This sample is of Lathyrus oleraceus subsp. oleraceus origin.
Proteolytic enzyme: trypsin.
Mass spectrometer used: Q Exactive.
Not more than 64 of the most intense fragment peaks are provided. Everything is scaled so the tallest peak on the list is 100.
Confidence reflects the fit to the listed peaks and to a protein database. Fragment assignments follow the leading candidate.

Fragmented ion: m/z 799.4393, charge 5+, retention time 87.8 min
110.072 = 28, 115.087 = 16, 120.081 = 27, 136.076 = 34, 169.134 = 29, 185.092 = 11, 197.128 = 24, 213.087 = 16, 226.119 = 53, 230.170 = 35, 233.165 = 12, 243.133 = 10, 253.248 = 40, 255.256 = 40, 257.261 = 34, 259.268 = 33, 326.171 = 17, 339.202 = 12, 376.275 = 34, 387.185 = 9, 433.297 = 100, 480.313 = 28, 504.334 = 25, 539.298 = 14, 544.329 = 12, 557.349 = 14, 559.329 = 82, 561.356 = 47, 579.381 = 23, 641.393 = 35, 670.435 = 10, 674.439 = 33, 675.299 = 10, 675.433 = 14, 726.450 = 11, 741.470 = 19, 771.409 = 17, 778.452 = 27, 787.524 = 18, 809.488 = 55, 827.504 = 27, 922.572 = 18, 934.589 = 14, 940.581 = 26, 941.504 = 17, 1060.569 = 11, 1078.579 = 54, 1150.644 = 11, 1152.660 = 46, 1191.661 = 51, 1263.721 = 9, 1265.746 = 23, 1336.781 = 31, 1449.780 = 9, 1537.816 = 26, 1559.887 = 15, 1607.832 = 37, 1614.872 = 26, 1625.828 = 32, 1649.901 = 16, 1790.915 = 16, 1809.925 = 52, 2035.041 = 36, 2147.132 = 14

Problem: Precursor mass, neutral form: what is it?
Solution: The m/z less the proton mass (1.00728), all multiplied by 5, is 3992.160 Da.

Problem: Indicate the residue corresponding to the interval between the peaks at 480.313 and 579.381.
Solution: The separation is 99.068, consistent with valine (V) at residue mass 99.068.

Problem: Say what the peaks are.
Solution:
| m/z | ion |
|---|---|
| 376.275 | y1+ +K[+229.1629] |
| 504.334 | y2+ +Q |
| 641.393 | y3+ +H |
| 778.452 | y4+ +H |
| 1150.644 | y7+ +MQI |
| 1263.721 | y8+ +I |
| 1449.780 | y10+ +GE |
| 1649.901 | y12+ +IS |
| 480.313 | b2+ +[+229.1629]-LH |
| 579.381 | b3+ +V |
| 726.450 | b4+ +F |
| 827.504 | b5+ +T |
| 940.581 | b6+ +L |
| 1152.660 | b8+ +PD |
| 1265.746 | b9+ +L |
| 1336.781 | b10+ +A |
| 1614.872 | b12+ +YD |
| 1625.828 | y27-NH3++ |
| 809.488 | b5-H2O+ |
| 922.572 | b6-H2O+ |
| 326.171 | int(LPD) |
| 387.185 | int(ISGE) |
| 675.299 | int(PDLAYD) |
| 110.072 | imm H |
| 120.081 | imm F |
| 136.076 | imm Y |
| 230.170 | cleaved tag |

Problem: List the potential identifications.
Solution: [+229.1629]-LHVFTLPDLAYDYGALEPVISGEIMQIHHQK[+229.1629], probability 99%

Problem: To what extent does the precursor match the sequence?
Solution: The error is +8.1 ppm, given a calculated m/z of 799.4328.

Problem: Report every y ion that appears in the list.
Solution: y1, y2, y3, y4, y7, y8, y10 and y12.